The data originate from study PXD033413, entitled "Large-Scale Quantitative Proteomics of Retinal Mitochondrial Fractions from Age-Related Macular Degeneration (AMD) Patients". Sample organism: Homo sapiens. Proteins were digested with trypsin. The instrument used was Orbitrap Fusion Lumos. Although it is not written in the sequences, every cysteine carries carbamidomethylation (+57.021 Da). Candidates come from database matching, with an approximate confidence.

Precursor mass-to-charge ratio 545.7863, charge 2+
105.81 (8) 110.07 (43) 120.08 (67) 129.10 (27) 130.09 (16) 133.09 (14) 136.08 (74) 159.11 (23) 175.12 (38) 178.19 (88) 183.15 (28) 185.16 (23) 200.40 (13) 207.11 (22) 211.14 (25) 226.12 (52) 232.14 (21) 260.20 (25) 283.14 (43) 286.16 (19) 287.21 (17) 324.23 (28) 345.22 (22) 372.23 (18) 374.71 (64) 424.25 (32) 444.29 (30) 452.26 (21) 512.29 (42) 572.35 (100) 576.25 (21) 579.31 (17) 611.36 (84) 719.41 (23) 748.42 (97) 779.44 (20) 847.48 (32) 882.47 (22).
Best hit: [-17.0265]-QPYFGAVIGR
Conf.: 99%
Chemical formula: C52H75N13O13; Calculated monoisotopic mass: 1089.5607 Da; Matched intensity: 29%; Species: Homo sapiens
Annotated peaks:
105.81 (8)(?) 110.07 (43)(?) 120.08 (67)(F immonium) 129.10 (27)(?) 130.09 (16)(?) 133.09 (14)(?) 136.08 (74)(Y immonium) 159.11 (23)(?) 175.12 (38)(y1) 178.19 (88)(?) 183.15 (28)(?) 185.16 (23)(?) 200.40 (13)(?) 207.11 (22)(?) 211.14 (25)(?) 226.12 (52)(?) 232.14 (21)(y2) 260.20 (25)(?) 283.14 (43)(?) 286.16 (19)(?) 287.21 (17)(?) 324.23 (28)(?) 345.22 (22)(y3) 372.23 (18)(?) 374.71 (64)(?) 424.25 (32)(?) 444.29 (30)(y4) 452.26 (21)(?) 512.29 (42)(?) 572.35 (100)(y6) 576.25 (21)(b5) 579.31 (17)(?) 611.36 (84)(?) 719.41 (23)(y7) 748.42 (97)(?) 779.44 (20)(?) 847.48 (32)(?) 882.47 (22)(?).